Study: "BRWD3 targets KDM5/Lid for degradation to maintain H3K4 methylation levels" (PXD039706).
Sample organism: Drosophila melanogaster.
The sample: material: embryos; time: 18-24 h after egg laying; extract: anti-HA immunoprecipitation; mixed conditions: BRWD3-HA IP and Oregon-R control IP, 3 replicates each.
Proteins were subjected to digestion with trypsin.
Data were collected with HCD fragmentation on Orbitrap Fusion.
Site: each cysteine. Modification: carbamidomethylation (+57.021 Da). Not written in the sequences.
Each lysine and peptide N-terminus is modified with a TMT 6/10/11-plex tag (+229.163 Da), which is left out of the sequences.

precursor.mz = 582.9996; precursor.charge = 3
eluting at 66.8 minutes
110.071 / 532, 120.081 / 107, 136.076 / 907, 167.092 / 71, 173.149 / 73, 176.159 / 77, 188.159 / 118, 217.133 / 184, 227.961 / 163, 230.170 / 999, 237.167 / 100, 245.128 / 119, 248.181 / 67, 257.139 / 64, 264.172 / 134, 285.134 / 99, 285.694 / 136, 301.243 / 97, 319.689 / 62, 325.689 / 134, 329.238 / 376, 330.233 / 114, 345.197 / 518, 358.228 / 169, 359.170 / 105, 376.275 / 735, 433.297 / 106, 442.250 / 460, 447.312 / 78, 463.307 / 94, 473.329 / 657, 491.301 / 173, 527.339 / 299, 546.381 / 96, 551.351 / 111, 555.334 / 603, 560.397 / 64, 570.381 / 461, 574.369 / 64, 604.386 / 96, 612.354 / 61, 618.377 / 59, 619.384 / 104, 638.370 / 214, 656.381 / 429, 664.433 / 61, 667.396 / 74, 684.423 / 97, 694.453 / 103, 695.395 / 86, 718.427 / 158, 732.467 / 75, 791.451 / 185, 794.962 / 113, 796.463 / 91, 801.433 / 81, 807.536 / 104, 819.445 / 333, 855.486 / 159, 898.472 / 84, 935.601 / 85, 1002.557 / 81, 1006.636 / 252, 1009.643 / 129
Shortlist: {"VPETYPFNPPK": 0.99}
Chemical formula: C78[13C]8H129N15[15N]2O21; Calculated monoisotopic mass: 1745.9758 Da; Intensity explained: 57%; Protein: Ubiquitin-conjugating enzyme E2-22 kDa (Ubc4, P52486); Position in protein: 62-72; Protein's organism: Drosophila melanogaster; Order taken from the database: P2-E3, P6-F7
Peak identities: 230.170 (intact tag); 136.076 (Y immonium); 376.275 (y1); 473.329 (y2); 555.334 (b3); 570.381 (y3); 656.381 (b4); 329.238 (b1); 819.445 (b5); 527.339 (a3); 638.370 (b4-H2O); 791.451 (a5); 217.133 (PF-CO internal); 285.694 (y3++); 245.128 (PF internal); 120.081 (F immonium); 359.170 (PFN internal); 237.167 (y2++); 684.423 (y4); 301.243 (a1); 801.433 (b5-H2O); 667.396 (y4-NH3)